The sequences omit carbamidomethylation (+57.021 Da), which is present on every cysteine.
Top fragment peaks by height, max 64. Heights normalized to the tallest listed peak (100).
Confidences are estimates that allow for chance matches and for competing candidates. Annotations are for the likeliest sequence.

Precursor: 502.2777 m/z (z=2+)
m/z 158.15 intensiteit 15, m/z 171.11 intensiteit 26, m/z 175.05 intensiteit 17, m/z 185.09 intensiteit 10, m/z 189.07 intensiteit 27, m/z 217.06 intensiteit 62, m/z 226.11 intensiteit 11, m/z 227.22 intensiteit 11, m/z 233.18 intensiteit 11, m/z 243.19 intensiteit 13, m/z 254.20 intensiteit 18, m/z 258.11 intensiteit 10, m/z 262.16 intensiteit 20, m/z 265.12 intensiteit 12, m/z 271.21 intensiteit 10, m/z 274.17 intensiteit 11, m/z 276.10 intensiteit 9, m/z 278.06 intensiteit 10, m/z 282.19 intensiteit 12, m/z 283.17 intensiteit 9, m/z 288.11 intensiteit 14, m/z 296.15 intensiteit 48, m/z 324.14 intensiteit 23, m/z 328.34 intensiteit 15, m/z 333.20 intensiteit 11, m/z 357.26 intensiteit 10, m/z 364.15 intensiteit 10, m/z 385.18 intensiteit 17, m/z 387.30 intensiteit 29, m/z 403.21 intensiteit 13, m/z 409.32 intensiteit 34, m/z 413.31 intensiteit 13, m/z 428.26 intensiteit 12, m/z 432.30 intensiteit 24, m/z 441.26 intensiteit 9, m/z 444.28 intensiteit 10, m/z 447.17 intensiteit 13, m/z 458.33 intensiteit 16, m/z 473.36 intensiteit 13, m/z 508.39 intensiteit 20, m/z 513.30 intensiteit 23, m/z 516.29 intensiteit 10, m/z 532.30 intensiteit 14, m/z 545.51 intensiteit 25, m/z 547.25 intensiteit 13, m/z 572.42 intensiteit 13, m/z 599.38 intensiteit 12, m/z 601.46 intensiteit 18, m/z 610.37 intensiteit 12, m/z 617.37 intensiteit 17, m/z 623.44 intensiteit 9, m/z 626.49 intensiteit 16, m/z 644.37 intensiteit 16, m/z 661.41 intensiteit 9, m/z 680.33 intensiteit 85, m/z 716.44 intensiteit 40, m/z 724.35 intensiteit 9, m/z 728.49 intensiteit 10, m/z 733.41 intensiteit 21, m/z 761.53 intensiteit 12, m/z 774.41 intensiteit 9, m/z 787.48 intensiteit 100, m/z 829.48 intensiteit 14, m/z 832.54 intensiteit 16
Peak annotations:
175.05 y1+ +R
274.17 y2+ +V
387.30 y3+ +L
601.46 y5+ +LT
716.44 y6+ +D
787.48 y7+ +A
217.06 b2+ +SE
288.11 b3+ +A
403.21 b4+ +D
516.29 b5+ +L
617.37 b6+ +T
829.48 b8+ +LV
158.15 y1-NH3+
385.18 b4-H2O+
189.07 a2+
Rank 1: SEADLTLVR (confidence 0.99)
Molecular formula: C42H74N12O16
Theoretical neutral mass: 1002.5346 Da
Matched intensity: 34%
Observed mass: 1002.541 Da

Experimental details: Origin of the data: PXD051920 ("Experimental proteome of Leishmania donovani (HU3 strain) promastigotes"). Sample: Leishmania donovani. Sample conditions: strain: HU3; material: promastigote cells; time: mid-logarithmic growth phase; medium: RPMI with 10% fetal bovine serum and hemin. Protease: trypsin. The mass spectrometer was LTQ Orbitrap Velos. The fragment scans are low resolution (about ±0.5 m/z).